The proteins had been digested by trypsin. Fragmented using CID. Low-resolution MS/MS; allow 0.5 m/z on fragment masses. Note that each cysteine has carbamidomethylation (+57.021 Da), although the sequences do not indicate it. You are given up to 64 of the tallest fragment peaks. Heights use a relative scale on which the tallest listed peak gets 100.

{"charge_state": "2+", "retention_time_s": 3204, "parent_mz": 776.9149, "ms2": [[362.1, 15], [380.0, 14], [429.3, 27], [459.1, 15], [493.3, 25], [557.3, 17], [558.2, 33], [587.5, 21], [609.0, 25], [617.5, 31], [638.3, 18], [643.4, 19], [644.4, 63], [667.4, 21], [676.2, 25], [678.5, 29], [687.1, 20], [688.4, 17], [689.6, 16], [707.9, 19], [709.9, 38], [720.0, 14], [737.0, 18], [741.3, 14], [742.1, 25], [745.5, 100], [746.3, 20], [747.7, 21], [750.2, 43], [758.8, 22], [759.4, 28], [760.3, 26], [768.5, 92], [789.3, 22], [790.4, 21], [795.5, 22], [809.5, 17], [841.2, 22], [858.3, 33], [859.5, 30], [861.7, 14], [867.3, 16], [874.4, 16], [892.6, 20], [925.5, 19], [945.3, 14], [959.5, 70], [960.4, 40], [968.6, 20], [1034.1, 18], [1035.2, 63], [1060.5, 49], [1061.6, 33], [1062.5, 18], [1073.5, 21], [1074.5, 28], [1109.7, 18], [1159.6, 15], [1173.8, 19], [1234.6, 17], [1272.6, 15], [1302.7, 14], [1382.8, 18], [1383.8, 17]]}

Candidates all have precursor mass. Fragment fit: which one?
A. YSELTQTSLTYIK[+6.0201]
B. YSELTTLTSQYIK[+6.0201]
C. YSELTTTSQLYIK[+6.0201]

B - YSELTTLTSQYIK[+6.0201]. Matched b and y fragment ions: 9 for A, 12 for B and 9 for C.

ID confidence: near certain, 99%
Peaks accounted for:
| m/z | ion |
|---|---|
| 362.1 | b3-H2O |
| 380.0 | b3 |
| 429.3 | y3 |
| 493.3 | b4 |
| 557.3 | y4 |
| 587.5 | y10++ |
| 644.4 | y5 |
| 745.5 | y6 |
| 746.3 | y6 13C |
| 858.3 | y7 |
| 959.5 | y8 |
| 960.4 | y8 13C |
| 1060.5 | y9 |
| 1061.6 | y9 13C |
| 1173.8 | y10 |
| 1302.7 | y11 |
| 1382.8 | b12-H2O |
| 1383.8 | b12-H2O 13C |